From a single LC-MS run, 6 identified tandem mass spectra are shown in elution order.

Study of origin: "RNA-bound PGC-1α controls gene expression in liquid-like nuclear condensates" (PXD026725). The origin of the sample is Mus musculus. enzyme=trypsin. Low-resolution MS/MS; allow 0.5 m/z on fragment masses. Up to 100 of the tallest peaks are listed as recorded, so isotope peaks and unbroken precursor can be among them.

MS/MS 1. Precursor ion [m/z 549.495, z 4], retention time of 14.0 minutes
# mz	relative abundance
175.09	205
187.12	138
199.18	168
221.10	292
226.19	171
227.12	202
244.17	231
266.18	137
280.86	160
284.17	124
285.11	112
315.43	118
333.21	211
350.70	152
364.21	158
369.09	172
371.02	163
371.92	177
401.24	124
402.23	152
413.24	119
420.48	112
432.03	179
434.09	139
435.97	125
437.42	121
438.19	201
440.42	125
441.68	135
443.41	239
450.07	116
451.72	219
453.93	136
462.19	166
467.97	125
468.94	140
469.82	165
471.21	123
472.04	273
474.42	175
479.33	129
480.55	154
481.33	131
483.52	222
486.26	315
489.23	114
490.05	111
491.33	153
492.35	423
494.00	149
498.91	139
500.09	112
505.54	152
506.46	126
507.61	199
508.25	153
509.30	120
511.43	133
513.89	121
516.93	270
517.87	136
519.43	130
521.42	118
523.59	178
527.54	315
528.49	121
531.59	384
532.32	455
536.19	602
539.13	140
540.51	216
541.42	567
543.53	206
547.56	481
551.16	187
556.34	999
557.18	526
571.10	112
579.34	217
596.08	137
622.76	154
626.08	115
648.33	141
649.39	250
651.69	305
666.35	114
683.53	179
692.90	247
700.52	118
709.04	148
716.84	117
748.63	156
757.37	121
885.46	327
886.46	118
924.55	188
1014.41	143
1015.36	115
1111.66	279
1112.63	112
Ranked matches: {"QDHQSSQSGEPESQEKEHK": "very high, 99%"}
Calculated mass: 2193.9523 Da; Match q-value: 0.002; Protein's organism: Mus musculus; Measured neutral mass: 2193.951 Da; Order taken from the database: Q1-D2, H3-Q7, G9-E10, S13-E15, H18-K19
Identified fragments: 226.19 is b2-H2O, 244.17 is b2, 284.17 is y2, 413.24 is y3, 492.35 is b4-NH3, 541.42 is y4, 556.34 is y9 2+, 649.39 is y11 2+, 651.69 is y17 3+, 692.90 is y12 2+, 885.46 is y7, 886.46 is y7 iso1, 1014.41 is y8, 1015.36 is y8 iso1, 1111.66 is y9, 1112.63 is y9 iso1

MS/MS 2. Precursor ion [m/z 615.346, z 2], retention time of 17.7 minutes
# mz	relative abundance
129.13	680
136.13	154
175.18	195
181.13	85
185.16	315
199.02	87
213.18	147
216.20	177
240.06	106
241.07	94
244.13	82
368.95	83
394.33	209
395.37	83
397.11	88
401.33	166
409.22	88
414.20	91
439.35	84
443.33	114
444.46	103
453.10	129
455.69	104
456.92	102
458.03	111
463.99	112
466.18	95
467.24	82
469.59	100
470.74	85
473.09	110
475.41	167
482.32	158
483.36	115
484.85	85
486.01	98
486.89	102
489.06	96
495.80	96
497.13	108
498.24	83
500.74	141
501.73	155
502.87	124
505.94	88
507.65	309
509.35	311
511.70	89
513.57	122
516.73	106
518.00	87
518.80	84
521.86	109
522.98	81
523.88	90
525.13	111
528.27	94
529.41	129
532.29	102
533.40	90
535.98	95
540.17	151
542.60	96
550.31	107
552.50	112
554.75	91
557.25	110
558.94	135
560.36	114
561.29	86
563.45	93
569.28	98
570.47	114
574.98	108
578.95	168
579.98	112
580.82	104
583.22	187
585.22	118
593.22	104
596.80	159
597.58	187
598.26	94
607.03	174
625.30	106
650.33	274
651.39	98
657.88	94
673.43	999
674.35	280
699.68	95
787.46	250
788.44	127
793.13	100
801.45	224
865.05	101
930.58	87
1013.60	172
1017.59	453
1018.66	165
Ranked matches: {"IVSEKPTTQAR": "very high, 99%"}
Calculated mass: 1228.6776 Da; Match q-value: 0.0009; Protein's organism: Mus musculus; Measured neutral mass: 1228.677 Da; Order taken from the database: I1-V2, P6-T7, T8-A10
Identified fragments: 175.18 is y1, 185.16 is a2, 213.18 is b2, 401.33 is a4 or y7 2+, 475.41 is y4, 509.35 is y9 2+, 673.43 is y6, 674.35 is y6 iso1, 801.45 is y7, 930.58 is y8, 1017.59 is y9, 1018.66 is y9 iso1

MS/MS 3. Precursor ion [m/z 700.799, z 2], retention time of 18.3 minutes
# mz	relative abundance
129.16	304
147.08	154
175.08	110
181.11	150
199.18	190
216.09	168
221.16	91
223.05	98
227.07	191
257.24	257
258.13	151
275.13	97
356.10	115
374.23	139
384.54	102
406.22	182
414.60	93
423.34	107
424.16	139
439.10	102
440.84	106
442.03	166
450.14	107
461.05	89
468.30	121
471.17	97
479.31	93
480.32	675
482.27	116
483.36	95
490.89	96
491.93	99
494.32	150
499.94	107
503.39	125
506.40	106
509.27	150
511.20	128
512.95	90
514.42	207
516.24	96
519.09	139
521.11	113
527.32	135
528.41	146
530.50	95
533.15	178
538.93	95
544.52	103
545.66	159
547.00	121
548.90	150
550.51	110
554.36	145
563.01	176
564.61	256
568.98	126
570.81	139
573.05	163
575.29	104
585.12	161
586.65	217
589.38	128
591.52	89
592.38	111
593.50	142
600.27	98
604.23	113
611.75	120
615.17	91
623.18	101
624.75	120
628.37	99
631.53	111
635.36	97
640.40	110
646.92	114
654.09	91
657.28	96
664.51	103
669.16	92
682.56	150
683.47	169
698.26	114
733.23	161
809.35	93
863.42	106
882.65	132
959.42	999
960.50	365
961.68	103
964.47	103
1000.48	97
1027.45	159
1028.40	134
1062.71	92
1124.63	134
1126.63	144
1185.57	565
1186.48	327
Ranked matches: {"SQPEPEAENEDR": "very high, 99%"}
Calculated mass: 1399.5852 Da; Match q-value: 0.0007; Protein's organism: Mus musculus; Measured neutral mass: 1399.583 Da; Order taken from the database: P3-E4, P5-E6, A7-E8, N9-D11
Identified fragments: 175.08 is y1, 216.09 is b2, 424.16 is b4-H2O, 480.32 is y8 2+, 511.20 is a5, 521.11 is b5-H2O, 533.15 is y4, 657.28 is y11 2+, 733.23 is y6, 959.42 is y8, 960.50 is y8 iso1, 1185.57 is y10, 1186.48 is y10 iso1

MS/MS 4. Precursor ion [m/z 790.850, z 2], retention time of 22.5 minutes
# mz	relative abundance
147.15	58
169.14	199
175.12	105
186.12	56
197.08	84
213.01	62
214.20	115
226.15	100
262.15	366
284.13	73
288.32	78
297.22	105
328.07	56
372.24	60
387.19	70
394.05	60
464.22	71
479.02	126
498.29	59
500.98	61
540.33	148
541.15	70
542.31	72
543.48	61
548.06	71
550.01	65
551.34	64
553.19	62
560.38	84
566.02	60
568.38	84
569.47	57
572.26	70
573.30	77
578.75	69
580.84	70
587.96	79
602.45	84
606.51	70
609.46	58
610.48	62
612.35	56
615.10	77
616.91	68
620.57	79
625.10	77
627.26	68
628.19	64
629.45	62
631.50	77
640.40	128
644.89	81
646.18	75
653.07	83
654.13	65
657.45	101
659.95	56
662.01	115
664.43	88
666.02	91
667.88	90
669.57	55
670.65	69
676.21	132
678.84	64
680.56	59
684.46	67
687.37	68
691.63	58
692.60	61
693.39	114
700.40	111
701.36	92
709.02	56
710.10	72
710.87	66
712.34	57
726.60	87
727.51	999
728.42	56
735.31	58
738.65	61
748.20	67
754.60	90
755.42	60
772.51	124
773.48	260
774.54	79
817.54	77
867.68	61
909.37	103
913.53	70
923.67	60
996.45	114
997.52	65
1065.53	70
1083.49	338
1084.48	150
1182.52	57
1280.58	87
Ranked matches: {"VSDPVSSSESSDQEK": "very high, 99%"}
Calculated mass: 1579.6849 Da; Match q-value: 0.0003; Protein's organism: Mus musculus; Measured neutral mass: 1579.685 Da; Order taken from the database: V1-D3, S8-E9, S10-E14
Identified fragments: 147.15 is y1, 169.14 is b2-H2O, 284.13 is b3-H2O, 387.19 is y3-NH3, 498.29 is b5, 640.40 is y12 2+, 676.21 is y6-NH3, 693.39 is y6, 909.37 is y8, 996.45 is y9, 997.52 is y9 iso1, 1065.53 is y10-H2O, 1083.49 is y10, 1084.48 is y10 iso1, 1182.52 is y11

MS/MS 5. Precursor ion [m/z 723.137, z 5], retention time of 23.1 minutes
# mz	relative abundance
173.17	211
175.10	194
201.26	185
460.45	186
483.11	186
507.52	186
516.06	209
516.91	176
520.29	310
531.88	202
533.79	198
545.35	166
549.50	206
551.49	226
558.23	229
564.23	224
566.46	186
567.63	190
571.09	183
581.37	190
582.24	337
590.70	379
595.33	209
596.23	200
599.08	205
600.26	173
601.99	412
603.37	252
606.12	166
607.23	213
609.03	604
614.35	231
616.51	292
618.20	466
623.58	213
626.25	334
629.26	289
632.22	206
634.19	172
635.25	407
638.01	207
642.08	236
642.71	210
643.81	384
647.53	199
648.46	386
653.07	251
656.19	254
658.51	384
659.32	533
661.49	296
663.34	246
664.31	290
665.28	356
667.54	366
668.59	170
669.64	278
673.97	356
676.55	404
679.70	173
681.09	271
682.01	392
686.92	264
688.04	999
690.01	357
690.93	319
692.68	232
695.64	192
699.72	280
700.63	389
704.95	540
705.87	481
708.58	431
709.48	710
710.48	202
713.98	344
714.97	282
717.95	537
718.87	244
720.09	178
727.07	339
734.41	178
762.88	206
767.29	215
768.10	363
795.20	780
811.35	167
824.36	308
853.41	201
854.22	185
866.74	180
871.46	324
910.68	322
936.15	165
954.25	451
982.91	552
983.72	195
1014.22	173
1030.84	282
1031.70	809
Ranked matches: {"LSGSGTHSHGNQSTTVPGSSSGPLQNHQHVDNSSGR": "very high, 99%"}
Calculated mass: 3610.6493 Da; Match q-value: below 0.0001; Protein's organism: Mus musculus; Measured neutral mass: 3610.649 Da; Order taken from the database: L1-S2, G3-Q12, S13-T14, T15-V16, S19-Q28, N32-G35
Identified fragments: 173.17 is a2 or b4 2+, 175.10 is y1, 201.26 is b2, 520.29 is y5, 582.24 is b12 2+, 635.25 is y6, 676.55 is b14 2+, 688.04 is y20 3+, 734.41 is y7, 853.41 is b18 2+ or y8-H2O, 871.46 is y8, 954.25 is y18 2+, 982.91 is y19 2+

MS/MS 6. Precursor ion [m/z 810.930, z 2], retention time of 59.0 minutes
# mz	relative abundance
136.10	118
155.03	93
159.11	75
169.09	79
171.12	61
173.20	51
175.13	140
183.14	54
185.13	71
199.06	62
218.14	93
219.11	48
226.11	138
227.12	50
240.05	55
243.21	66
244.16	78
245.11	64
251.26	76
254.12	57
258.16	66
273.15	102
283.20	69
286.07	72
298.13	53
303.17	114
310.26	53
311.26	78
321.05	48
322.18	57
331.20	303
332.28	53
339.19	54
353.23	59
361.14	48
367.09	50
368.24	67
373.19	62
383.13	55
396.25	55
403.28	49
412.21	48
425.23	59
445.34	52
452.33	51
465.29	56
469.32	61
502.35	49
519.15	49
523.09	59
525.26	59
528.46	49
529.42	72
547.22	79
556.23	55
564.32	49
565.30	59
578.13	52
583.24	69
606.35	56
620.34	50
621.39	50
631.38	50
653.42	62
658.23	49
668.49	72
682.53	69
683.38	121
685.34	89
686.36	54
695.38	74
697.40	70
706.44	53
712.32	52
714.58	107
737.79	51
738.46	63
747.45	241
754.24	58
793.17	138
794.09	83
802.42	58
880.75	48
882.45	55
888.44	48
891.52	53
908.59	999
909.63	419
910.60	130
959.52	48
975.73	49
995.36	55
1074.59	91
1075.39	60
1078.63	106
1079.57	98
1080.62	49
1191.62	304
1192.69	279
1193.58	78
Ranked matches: {"GEMGPAGIPGAPGLIGAR": "high, 90%"}
Calculated mass: 1619.8454 Da; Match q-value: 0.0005; Protein's organism: Mus musculus; Measured neutral mass: 1619.845 Da; Order taken from the database: G1-A6, G7-I8, P9-A11, P12-G13, G16-A17
Identified fragments: 159.11 is a2, 169.09 is b2-H2O, 175.13 is y1, 303.17 is y3, 525.26 is b6-H2O, 529.42 is y5, 683.38 is y7, 685.34 is a8, 695.38 is b8-H2O, 891.52 is y10-NH3, 908.59 is y10, 909.63 is y10 iso1, 1074.59 is b13-H2O, 1075.39 is b13-H2O iso1, 1078.63 is y12